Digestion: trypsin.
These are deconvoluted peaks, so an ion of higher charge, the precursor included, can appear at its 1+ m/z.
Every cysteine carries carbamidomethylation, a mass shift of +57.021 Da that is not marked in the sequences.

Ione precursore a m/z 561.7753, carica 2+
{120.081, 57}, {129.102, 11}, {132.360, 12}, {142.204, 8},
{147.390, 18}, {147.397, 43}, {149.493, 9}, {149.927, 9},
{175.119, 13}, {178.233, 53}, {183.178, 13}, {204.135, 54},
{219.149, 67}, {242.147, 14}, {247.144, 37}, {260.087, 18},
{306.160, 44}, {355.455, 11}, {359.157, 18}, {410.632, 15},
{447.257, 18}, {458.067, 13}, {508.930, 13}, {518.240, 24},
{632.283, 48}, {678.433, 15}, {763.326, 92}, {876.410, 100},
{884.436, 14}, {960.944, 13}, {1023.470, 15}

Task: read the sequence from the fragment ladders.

In neutral form, the 2+ precursor at m/z 561.7753 has a mass of 1121.536 Da.

Take water plus a proton (19.018) as the start and read the y series from the C-terminus:
y1 175.119: +156.101 = R
y2 306.160: +131.041 = M
y4 518.240: +212.080 = a mass that would fit D + P
y5 632.283: +114.043 = N
y6 763.326: +131.043 = M
y7 876.410: +113.084 = L/I
y8 1023.470: +147.060 = F
From: last y ion; to: whole peptide (MH+); difference: 99.07 = V

So far the sequence reads VFLMN<212.080>MR, with masses in place of the unread parts. L = Leu or Ile.

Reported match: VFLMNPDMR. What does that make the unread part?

212.080 = PD (calculated 212.080)
The peptide's calculated mass is 1121.536 Da.

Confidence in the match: confident
Fragment ions:
876.410	y7
763.326	y6
219.149	a2
120.081	imm. F
632.283	y5
306.160	y2
247.144	b2
518.240	y4
1023.470	y8
175.119	y1